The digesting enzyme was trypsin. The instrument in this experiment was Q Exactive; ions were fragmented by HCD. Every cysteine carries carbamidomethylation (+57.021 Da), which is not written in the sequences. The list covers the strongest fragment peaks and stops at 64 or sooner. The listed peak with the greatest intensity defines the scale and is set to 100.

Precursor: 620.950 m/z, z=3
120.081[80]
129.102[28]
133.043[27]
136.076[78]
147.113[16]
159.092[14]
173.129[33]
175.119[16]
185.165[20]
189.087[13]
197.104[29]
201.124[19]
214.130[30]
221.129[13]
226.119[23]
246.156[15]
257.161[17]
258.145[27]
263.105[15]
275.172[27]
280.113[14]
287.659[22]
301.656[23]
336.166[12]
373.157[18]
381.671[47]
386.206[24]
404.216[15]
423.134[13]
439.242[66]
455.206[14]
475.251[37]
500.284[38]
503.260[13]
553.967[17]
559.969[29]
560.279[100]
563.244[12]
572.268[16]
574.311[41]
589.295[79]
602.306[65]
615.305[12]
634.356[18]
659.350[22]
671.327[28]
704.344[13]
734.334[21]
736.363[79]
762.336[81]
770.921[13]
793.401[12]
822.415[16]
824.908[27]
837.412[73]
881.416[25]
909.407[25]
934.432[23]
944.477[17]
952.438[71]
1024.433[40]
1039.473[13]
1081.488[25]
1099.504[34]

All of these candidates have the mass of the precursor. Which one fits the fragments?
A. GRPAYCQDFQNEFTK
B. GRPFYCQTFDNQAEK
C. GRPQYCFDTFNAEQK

C, GRPQYCFDTFNAEQK.

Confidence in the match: 99%
Fragment assignments: 120.08: imm. F, 129.10: y1-H2O, 133.04: imm. C(cam), 136.08: imm. Y, 147.11: y1, 197.10: b2-NH3, 214.13: b2, 226.12: PQ internal, 257.16: y2-H2O, 258.15: y2-NH3, 263.11: FD internal, 275.17: y2, 301.66: b5^2, 373.16: b6-NH3^2, 381.67: b6^2, 386.21: y3-H2O, 404.22: y3, 423.13: CFD internal, 439.24: b4, 455.21: b7^2, 475.25: y4, 563.24: b9^2, 572.27: y5-NH3, 574.31: a5, 589.30: y5, 602.31: b5, 736.36: y6, 762.34: b6, 837.41: y7, 881.42: a7, 909.41: b7, 934.43: y8-H2O, 952.44: y8, 1024.43: b8, 1081.49: y9-H2O, 1099.50: y9